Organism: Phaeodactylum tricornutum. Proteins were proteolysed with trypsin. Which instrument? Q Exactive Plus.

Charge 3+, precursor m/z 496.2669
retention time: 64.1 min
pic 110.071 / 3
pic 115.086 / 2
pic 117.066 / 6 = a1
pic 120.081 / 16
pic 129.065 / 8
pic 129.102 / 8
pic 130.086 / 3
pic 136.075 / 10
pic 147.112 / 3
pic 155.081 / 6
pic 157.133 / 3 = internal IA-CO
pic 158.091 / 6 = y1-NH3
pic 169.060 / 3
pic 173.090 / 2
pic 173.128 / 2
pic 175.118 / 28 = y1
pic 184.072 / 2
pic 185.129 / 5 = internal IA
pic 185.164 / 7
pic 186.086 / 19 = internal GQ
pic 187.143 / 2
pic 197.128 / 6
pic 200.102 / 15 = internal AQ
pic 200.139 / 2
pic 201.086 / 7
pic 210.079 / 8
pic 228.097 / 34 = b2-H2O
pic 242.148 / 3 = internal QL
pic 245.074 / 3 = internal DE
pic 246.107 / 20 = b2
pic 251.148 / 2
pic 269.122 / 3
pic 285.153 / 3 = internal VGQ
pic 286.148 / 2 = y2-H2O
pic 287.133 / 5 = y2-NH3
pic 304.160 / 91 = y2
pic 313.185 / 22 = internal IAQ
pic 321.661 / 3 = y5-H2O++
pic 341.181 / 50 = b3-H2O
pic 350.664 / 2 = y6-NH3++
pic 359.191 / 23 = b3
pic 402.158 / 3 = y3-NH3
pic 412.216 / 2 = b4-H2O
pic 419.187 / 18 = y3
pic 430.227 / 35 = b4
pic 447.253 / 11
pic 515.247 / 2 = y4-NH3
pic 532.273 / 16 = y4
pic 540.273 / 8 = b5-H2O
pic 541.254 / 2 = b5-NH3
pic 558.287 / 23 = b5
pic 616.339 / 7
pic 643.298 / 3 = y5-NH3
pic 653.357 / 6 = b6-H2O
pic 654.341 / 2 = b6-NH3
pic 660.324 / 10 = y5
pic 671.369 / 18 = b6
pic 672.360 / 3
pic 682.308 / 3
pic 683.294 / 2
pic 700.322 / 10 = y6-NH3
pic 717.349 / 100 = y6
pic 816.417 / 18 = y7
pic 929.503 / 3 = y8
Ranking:
  [Carbamidomethyl]-STIAQLVGQLDER (likely)
Neutral mass: 1485.779 Da